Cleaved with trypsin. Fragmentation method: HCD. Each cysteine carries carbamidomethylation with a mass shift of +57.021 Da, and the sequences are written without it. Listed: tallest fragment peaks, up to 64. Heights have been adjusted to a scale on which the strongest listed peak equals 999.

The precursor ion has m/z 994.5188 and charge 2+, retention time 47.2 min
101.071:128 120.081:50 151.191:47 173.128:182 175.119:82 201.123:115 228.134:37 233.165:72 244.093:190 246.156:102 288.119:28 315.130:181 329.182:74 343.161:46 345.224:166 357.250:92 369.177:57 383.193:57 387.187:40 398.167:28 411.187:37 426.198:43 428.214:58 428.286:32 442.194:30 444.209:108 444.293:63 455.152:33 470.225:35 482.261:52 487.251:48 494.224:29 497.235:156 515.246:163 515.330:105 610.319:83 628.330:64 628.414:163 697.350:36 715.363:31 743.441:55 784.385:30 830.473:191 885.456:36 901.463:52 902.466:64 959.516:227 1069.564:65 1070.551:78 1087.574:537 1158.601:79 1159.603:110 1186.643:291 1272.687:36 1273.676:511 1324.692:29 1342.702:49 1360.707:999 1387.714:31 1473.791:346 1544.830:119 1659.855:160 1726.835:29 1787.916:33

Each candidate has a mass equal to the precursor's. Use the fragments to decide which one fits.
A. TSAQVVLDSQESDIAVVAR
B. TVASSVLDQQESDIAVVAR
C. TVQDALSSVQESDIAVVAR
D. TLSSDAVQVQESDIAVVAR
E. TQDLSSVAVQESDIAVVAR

Option C, TVQDALSSVQESDIAVVAR. A count of matched b and y ions gives 12 for A, 13 for B, 24 for C, 12 for D and 12 for E.

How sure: confident
Assignments: imm Q (101.071), a2 (173.128), y1 (175.119), b2 (201.123), int(VQ) (228.134), int(QD) (244.093), y2 (246.156), int(QDA) (315.130), b3 (329.182), int(VQD) (343.161), y3 (345.224), int(DALS) (387.187), b4-H2O (426.198), int(QDAL) (428.214), b4 (444.209), y4 (444.293), a5 (487.251), b5-H2O (497.235), b5 (515.246), y5 (515.330), b6-H2O (610.319), b6 (628.330), y6 (628.414), b7-H2O (697.350), b7 (715.363), y7 (743.441), b8-H2O (784.385), y8 (830.473), y17-H2O 2+ (885.456), b9 (901.463), y9 (959.516), y10-H2O (1069.564), y10-NH3 (1070.551), y10 (1087.574), y11 (1186.643), y12 (1273.676), y13-H2O (1342.702), y13 (1360.707), y14 (1473.791), y15 (1544.830), y16 (1659.855), y17 (1787.916)